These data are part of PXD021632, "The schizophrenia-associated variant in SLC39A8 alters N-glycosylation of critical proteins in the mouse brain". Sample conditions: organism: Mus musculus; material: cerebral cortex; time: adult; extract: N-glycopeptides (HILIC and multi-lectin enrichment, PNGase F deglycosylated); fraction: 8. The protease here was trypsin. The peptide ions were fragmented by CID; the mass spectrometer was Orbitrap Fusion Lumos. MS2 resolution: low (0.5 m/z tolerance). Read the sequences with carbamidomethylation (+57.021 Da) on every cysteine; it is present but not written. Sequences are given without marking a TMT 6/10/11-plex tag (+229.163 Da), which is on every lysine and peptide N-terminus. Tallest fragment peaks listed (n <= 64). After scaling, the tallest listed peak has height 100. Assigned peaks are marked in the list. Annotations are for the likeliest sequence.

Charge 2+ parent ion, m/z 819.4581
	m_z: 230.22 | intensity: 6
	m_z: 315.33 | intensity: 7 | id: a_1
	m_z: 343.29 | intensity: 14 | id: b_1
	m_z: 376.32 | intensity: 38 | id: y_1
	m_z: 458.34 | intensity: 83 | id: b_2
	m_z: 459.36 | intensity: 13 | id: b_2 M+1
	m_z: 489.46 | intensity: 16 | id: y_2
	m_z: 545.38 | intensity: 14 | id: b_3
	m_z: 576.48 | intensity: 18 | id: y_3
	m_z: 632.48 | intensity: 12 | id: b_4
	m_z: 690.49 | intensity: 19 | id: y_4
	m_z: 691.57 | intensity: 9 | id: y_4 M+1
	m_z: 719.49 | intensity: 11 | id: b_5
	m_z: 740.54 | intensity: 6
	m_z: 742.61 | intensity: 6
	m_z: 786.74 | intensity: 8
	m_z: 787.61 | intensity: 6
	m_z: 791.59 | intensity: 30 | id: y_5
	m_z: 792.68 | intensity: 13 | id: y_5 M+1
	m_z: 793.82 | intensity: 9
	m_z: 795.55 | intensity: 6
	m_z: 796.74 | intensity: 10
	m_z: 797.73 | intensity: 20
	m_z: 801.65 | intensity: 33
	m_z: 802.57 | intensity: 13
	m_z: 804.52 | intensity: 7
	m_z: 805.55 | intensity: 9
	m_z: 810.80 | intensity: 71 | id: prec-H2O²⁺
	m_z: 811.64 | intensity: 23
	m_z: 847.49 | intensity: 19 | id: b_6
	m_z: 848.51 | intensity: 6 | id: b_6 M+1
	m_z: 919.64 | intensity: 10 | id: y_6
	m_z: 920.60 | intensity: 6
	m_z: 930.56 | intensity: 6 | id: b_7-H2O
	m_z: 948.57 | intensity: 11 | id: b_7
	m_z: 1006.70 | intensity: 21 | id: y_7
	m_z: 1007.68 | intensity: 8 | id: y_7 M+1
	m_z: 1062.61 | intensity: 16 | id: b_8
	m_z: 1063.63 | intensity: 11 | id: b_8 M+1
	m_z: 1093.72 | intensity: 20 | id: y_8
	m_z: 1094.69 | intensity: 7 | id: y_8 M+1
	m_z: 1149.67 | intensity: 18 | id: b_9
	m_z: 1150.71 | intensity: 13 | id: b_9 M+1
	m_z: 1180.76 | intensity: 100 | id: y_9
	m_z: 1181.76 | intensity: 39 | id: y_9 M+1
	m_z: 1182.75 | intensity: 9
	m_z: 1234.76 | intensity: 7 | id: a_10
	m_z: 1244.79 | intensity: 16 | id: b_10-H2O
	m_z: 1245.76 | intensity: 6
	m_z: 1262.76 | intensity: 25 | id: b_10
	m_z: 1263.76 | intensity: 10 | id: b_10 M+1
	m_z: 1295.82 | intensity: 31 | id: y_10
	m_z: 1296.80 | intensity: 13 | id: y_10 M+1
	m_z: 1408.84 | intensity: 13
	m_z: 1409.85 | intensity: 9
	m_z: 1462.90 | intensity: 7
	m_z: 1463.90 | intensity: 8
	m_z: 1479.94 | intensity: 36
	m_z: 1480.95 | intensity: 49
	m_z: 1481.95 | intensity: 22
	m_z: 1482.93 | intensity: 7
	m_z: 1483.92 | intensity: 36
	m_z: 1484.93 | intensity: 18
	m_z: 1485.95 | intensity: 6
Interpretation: LN(deam)SSSQTNSLK
Estimated probability: 0.99
Lower-ranked matches: none close
Molecular formula: C63[13C]8H122N16[15N]2O25
Matched intensity: 66%
Bond coverage: 10 of 10
Precursor neutral mass: 1636.902 Da
Order taken from the database: none